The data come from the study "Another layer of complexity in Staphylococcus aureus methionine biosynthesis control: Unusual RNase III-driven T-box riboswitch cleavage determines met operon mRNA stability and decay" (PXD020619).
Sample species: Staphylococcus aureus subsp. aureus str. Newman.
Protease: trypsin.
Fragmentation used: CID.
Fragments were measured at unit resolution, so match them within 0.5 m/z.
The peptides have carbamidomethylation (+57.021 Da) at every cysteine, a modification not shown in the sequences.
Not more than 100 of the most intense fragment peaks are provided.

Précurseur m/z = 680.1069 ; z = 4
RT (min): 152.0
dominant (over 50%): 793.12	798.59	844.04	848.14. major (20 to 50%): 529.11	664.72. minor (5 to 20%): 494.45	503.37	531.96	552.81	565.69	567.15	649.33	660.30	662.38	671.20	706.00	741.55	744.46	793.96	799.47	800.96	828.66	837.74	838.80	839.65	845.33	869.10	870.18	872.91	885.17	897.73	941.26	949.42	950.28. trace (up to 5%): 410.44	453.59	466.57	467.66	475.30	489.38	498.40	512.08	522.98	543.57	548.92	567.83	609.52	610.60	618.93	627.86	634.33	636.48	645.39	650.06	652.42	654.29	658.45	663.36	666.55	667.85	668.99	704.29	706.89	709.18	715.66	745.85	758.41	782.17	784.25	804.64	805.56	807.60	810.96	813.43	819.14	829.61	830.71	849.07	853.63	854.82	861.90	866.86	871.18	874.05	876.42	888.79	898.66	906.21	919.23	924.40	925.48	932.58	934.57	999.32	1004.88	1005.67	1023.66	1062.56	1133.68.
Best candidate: TSGGLHGVGASVVNALSEWLEVEIHR (prob. 99%)
Modified residues: none | Formula: C119H189N35O38 | Error: +1.9 ppm | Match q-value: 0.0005 | Observed mass: 2716.398 Da | Order not fixed by the main ion series: G3-S11, S17-R26
Fragment matches: y24+++ (844.04), y13++ (798.59), y14++ (848.14), y12++ (741.55), y11++ (706.00), y25+++ (872.91), y10++ (649.33), y15++ (897.73), b13-H2O++ (552.81), b11+ (924.40)